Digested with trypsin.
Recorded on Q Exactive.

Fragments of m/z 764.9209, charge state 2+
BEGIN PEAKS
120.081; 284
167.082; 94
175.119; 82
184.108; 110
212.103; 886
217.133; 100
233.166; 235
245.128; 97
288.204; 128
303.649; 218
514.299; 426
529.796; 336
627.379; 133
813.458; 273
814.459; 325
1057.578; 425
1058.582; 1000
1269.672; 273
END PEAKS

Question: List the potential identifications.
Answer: FLPNPFWIPELR (confident, 99%)

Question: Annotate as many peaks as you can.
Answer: {"514.299": "y4", "1057.578": "y8", "120.081": "imm(F)", "813.458": "y6", "233.166": "a2", "627.379": "y5", "288.204": "y2", "175.119": "y1"}

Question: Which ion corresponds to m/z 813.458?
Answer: Peak at m/z 813.458, assigned y6: the last 6 residues (WIPELR), charge 1+.

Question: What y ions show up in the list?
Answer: y1, y2, y4, y5, y6 and y8.